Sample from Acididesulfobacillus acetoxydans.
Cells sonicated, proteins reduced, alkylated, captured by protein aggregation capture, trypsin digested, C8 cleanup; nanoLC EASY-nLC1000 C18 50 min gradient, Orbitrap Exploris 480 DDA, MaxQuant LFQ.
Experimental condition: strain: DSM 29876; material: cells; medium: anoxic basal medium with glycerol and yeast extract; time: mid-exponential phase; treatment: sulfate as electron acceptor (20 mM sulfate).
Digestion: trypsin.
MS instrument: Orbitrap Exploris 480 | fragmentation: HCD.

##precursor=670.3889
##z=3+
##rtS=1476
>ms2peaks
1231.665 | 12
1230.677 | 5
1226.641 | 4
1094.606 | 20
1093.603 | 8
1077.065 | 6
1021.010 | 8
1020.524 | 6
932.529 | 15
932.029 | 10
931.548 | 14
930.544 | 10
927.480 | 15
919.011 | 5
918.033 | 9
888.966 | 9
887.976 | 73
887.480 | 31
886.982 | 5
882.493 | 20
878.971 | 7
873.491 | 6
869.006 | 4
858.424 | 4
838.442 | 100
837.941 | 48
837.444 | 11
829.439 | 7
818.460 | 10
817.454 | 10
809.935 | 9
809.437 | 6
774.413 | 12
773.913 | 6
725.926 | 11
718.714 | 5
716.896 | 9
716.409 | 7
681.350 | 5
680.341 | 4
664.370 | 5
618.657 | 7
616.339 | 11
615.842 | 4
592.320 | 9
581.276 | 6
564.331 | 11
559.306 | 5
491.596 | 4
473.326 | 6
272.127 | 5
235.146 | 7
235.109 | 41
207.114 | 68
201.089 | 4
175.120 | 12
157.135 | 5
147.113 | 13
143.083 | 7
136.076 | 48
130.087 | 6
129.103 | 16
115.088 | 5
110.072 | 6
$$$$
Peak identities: 147.113 = y1 +K, 559.306 = y5, 564.331 = y10++, 882.493 = b8, 725.926 = b13++, 932.029 = b17++, 129.103 = y1-H2O, 130.087 = y1-NH3, 873.491 = b16-H2O++, 664.370 = precursor-H2O+++, 932.529 = b17++ iso1
Best match: VLLARAEEARDILPESVK (prob. 0.60); alternatively something else (prob. 0.40)